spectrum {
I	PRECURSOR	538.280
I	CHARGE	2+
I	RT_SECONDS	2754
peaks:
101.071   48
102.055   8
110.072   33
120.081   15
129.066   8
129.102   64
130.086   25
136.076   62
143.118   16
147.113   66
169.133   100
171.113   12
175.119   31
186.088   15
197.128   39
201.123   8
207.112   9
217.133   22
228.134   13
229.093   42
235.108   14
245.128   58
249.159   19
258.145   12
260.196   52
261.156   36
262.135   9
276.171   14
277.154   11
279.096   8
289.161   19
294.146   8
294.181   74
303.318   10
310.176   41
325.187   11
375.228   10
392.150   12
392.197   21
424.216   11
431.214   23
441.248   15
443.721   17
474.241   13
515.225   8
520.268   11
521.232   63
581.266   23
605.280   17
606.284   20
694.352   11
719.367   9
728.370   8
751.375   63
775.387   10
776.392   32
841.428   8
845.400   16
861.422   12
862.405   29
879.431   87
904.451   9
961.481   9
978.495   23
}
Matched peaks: {"101.071": "imm. Q", "102.055": "imm. E", "136.076": "imm. Y", "169.133": "a2", "175.119": "y1", "197.128": "b2", "289.161": "y2", "325.187": "b3", "431.214": "y7-H2O++", "581.266": "y4", "694.352": "y5", "751.375": "y6", "861.422": "y7-H2O", "862.405": "y7-NH3", "879.431": "y7", "961.481": "y8-NH3", "978.495": "y8"}
Likeliest peptide: PVQGIYENR
ID confidence: very strong
Lower-ranked matches: none
Explained intensity: 37%
Cleavages seen: 7 of 8
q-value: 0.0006
Neutral mass: 1074.545 Da
Order taken from the database: Y6-E7

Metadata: The peptides come from proteins digested with trypsin. Fragmentation by HCD.